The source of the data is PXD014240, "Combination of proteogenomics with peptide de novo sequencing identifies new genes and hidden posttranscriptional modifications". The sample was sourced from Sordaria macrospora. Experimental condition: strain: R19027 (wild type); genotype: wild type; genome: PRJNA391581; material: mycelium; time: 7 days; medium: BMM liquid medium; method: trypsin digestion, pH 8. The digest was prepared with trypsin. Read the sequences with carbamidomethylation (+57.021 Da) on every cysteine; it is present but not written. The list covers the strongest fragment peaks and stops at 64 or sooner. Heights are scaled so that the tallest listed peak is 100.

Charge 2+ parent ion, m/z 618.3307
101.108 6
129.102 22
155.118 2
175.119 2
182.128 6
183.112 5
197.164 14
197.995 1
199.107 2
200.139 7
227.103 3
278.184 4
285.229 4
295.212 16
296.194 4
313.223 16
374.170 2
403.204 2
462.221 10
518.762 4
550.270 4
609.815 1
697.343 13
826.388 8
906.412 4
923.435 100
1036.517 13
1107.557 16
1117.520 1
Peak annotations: 175.119 y1 | 403.204 y3 | 550.270 y4 | 697.343 y5 | 826.388 y6 | 923.435 y7 | 462.221 y7 2+ | 1036.517 y8 | 518.762 y8 2+ | 1107.557 y9 | 200.139 b2 | 313.223 b3 | 906.412 y7-NH3 | 182.128 b2-H2O | 183.112 b2-NH3 | 295.212 b3-H2O | 296.194 b3-NH3 | 101.108 a1 | 285.229 a3 | 609.815 precursor-NH3 2+ | 199.107 PE-CO internal | 227.103 PE internal | 374.170 PEF internal
Peptide candidates:
1. KALPEFFNNR: 0.99
Mods: none; Explained intensity: 85%; Cleavages seen: 8 of 9; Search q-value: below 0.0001; From protein: Uncharacterized protein (SMACR_01844, A0A8S9A3L2); Location: 150-159; Organism: Sordaria macrospora; Neutral mass: 1234.647 Da; Order not shown by the fragments: none